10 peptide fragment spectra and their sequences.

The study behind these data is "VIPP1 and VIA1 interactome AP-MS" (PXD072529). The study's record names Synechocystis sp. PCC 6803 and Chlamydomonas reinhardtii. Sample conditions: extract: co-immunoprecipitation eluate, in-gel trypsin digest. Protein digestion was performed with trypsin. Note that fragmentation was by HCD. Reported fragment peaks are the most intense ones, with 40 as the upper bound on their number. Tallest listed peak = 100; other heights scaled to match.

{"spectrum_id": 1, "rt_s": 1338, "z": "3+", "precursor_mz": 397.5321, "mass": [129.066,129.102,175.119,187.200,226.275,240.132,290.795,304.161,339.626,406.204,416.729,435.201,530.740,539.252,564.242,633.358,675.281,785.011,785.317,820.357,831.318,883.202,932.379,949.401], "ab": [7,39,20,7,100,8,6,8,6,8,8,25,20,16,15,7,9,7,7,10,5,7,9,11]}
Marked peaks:
175.119 → y1
304.161 → y2
435.201 → y3
564.242 → y4
820.357 → y6
949.401 → y7
539.252 → y8²⁺
675.281 → y5-NH3
932.379 → y7-NH3
530.740 → y8-NH3²⁺
Peptide call: IKEQQEMER - 99%
PTMs: none
Elemental formula: C48H83N15O18S
Explained intensity: 39%
From protein: Eukaryotic translation initiation factor 3 subunit A (CHLRE_13g564250v5, A0A2K3CZ51)
Position in protein: 679-687
Measured neutral mass: 1189.574 Da

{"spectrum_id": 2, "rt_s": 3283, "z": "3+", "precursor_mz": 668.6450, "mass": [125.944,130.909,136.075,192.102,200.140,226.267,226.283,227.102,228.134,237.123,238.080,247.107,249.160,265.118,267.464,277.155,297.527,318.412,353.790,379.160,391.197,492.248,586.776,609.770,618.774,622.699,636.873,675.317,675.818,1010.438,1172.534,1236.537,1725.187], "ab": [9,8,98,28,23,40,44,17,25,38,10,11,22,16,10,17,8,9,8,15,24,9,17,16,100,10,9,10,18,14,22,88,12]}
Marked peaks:
1010.438 → y9
1236.537 → y11
618.774 → y11²⁺
675.317 → y12²⁺
265.118 → b2
379.160 → b3
492.248 → b4
1172.534 → y11-CH4SO
586.776 → y11-CH4SO²⁺
609.770 → y11-H2O²⁺
247.107 → b2-H2O
237.123 → a2
200.140 → internal NI-CO
227.102 → internal PE
228.134 → internal NI
249.160 → internal IY-CO
277.155 → internal IY
391.197 → internal NIY
136.075 → Imm-Y
Peptide call: YTNIYIPEGEGEKDM(ox)TK - 90%
PTMs: oxidation on M15
Elemental formula: C87H134N20O32S
Explained intensity: 72%
From protein: DNA-directed RNA polymerase subunit beta'' (rpoC2, Q7PCJ6)
Position in protein: 2595-2611
Measured neutral mass: 2002.913 Da

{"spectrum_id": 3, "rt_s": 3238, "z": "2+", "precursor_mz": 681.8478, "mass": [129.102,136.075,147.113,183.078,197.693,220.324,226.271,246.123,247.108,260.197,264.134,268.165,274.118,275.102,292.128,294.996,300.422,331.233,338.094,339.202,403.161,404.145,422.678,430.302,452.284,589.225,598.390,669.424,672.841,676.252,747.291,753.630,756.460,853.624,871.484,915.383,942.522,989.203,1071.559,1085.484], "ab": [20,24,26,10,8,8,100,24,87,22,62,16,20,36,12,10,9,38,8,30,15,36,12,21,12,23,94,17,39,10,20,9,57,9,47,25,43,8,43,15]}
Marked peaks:
147.113 → y1
260.197 → y2
331.233 → y3
430.302 → y4
598.390 → y6
669.424 → y7
756.460 → y8
871.484 → y9
942.522 → y10
1071.559 → y11
292.128 → b2
129.102 → y1-H2O
274.118 → b2-H2O
275.102 → b2-NH3
403.161 → b3-H2O
404.145 → b3-NH3
589.225 → b5-H2O
676.252 → b6-H2O
747.291 → b7-H2O
915.383 → b9-H2O
1085.484 → b11-H2O
264.134 → a2
672.841 → precursor-H2O²⁺
268.165 → internal PAV
339.202 → internal APAV
452.284 → internal PAVAL
136.075 → Imm-Y
Peptide call: QYEADSAPAVALK - 99%
PTMs: none
Elemental formula: C60H95N15O21
Explained intensity: 73%
From protein: Photosystem I reaction center subunit III, chloroplastic (PSAF, P12356)
Position in protein: 93-105
Measured neutral mass: 1361.681 Da

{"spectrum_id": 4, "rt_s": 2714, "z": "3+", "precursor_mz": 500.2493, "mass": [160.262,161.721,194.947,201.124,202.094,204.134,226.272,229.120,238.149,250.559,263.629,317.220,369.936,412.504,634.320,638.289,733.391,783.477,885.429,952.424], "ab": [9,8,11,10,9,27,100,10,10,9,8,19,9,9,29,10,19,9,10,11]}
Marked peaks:
204.134 → y2
317.220 → y3
634.320 → y6
733.391 → y7
229.120 → b2
638.289 → b6
201.124 → a2
Peptide call: VEAHNSQVDAMLGK - 90%
PTMs: none
Elemental formula: C62H103N19O22S
Explained intensity: 37%
From protein: Uncharacterized protein (CHLRE_18g749797v5, A0A2K3CNK3)
Position in protein: 1607-1620
Measured neutral mass: 1497.726 Da

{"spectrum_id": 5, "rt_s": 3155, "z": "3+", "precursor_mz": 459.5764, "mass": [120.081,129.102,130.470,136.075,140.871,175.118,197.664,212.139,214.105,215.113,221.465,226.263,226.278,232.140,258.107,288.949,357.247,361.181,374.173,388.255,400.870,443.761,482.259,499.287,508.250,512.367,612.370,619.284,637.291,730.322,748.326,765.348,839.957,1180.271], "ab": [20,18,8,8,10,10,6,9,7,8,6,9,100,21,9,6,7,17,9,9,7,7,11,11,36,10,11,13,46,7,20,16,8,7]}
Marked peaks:
175.118 → y1
232.140 → y2
361.181 → y3
508.250 → y4
637.291 → y5
765.348 → y6
499.287 → b4
612.370 → b5
215.113 → y2-NH3
619.284 → y5-H2O
748.326 → y6-NH3
374.173 → y6-H2O²⁺
482.259 → b4-NH3
258.107 → internal EQ
120.081 → Imm-F
Peptide call: KLEQLQEFEGR - 99%
PTMs: none
Elemental formula: C60H97N17O20
Explained intensity: 51%
From protein: Guanylate kinase 1 (CHLRE_08g377350v5, A0A2K3DHS7)
Position in protein: 324-334
Measured neutral mass: 1375.707 Da

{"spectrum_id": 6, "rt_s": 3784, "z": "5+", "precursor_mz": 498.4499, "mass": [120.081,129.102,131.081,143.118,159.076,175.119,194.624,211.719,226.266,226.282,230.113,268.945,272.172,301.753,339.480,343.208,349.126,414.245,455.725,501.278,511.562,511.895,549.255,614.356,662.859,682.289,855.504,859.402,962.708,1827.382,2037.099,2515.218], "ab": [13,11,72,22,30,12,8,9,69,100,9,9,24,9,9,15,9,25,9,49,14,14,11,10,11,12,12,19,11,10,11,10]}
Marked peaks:
175.119 → y1
272.172 → y2
343.208 → y3
414.245 → y4
501.278 → y5
614.356 → y6
855.504 → y9
662.859 → y13²⁺
159.076 → b2
230.113 → b3
131.081 → a2
120.081 → Imm-F
Peptide call: SAAVDDHMTHVFGQHGLAISAAPR - 90%
PTMs: none
Elemental formula: C107H166N34O33S
Explained intensity: 43%
From protein: Uncharacterized protein (CHLRE_03g151650v5, A0A2K3DVQ6)
Position in protein: 237-260
Measured neutral mass: 2487.213 Da

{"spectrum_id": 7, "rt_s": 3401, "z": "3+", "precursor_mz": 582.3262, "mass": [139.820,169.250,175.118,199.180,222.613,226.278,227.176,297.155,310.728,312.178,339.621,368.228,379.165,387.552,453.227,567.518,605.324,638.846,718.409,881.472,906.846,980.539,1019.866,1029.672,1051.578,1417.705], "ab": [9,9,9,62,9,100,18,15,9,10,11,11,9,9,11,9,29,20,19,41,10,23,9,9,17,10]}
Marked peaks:
175.118 → y1
312.178 → y2
605.324 → y5
718.409 → y6
881.472 → y7
980.539 → y8
1051.578 → y9
638.846 → y12²⁺
227.176 → b2
199.180 → a2
297.155 → internal PGAA
Peptide call: LLAGNPGAAVYLGHVHR - 99%
PTMs: none
Elemental formula: C79H125N25O20
Explained intensity: 53%
From protein: Uncharacterized protein (CHLRE_03g151650v5, A0A2K3DVQ6)
Position in protein: 220-236
Measured neutral mass: 1743.957 Da

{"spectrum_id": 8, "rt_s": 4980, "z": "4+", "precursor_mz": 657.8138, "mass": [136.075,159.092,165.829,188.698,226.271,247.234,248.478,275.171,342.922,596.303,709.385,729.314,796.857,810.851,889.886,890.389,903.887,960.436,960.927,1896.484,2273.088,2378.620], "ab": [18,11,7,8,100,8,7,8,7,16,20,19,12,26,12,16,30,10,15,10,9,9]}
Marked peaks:
275.171 → y2
596.303 → y5
709.385 → y6
729.314 → b11²⁺
810.851 → b12²⁺
903.887 → b13²⁺
960.436 → b14²⁺
136.075 → Imm-Y
159.092 → Imm-W
Peptide call: TSEYRDREEQYYWILSAYQK - 90%
PTMs: none
Elemental formula: C119H170N30O38
Explained intensity: 42%
From protein: glutamate--tRNA ligase (CHLRE_11g467547v5, A8JF35)
Position in protein: 432-451
Measured neutral mass: 2627.226 Da

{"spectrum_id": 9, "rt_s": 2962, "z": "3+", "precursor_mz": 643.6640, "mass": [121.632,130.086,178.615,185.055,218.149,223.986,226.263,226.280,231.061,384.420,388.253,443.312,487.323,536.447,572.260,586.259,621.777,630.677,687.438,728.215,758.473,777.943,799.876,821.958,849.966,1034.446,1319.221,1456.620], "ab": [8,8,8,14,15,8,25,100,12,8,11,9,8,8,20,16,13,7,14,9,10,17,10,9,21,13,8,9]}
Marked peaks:
218.149 → y2
388.253 → y4
487.323 → y5
687.438 → y7
758.473 → y8
777.943 → y15²⁺
849.966 → y17²⁺
231.061 → b2
1034.446 → b10
586.259 → b11²⁺
621.777 → b12²⁺
799.876 → b16²⁺
130.086 → y1-NH3
Peptide call: DDGSSVRPYGHATVVGLAK - 99%
PTMs: none
Elemental formula: C83H133N25O28
Explained intensity: 40%
From protein: 60S ribosomal protein L27 (CHLRE_17g701650v5, A8IQC1)
Position in protein: 30-48
Measured neutral mass: 1927.970 Da

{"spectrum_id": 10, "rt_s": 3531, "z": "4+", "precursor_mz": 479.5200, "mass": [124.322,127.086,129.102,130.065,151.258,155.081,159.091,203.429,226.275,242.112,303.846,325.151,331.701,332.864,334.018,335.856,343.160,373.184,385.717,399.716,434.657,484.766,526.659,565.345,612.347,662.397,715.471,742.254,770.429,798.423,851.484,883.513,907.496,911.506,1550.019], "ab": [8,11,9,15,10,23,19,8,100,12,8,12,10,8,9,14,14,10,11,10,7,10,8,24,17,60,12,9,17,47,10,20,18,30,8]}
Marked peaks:
565.345 → y5
662.397 → y6
331.701 → y6²⁺
907.496 → y9
612.347 → b6
798.423 → b7
399.716 → b7²⁺
911.506 → b8
129.102 → y1-H2O
770.429 → a7
883.513 → a8
242.112 → internal PGS
343.160 → internal PGST
159.091 → Imm-W
Peptide call: ASSRPLWLPGSTPPAHLK - 90%
PTMs: none
Elemental formula: C88H139N25O23
Explained intensity: 50%
From protein: Chlorophyll a-b binding protein, chloroplastic (LhcI-5, Q75VY6)
Position in protein: 26-43
Measured neutral mass: 1914.051 Da